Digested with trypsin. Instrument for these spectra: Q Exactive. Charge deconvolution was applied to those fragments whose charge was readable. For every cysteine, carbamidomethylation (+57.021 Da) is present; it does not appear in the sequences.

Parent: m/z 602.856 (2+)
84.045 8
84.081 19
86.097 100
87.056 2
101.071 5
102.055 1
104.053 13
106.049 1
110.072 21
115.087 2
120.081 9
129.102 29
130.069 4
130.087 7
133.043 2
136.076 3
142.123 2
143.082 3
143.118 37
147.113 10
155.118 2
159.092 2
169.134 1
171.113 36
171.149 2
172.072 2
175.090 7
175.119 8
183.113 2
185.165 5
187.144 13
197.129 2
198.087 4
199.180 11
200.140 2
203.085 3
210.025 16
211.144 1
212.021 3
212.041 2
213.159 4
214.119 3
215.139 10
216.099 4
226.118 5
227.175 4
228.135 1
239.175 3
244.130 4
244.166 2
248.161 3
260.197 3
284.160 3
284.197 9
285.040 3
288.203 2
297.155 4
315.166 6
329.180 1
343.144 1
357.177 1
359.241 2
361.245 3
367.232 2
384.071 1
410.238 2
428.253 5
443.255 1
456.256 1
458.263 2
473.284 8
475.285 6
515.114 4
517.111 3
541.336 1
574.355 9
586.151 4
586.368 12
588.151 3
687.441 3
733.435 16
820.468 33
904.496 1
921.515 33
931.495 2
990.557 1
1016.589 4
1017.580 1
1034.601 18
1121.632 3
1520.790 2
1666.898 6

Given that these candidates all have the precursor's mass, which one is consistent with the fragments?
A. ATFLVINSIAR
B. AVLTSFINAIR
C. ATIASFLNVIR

B, AVLTSFINAIR.

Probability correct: 99%
Fragment assignments: y1+ +R 175.119, y2+ +I 288.203, y3+ +A 359.241, y4+ +N 473.284, y5+ +I 586.368, y6+ +F 733.435, y7+ +S 820.468, y8+ +T 921.515, y9+ +L 1034.601, b2+ +AV 171.113, b3+ +L 284.197, y4-NH3+ 456.256, y8-NH3+ 904.496, y9-H2O+ 1016.589, y9-NH3+ 1017.580, b4-H2O+ 367.232, a2+ 143.118, internal VL-CO 185.165, internal LT-CO 187.144, internal LT-H2O 197.129, internal IN-CO 200.140, internal VL 213.159, internal LT 215.139, internal IN 228.135, immonium L/I 86.097, immonium N 87.056, immonium F 120.081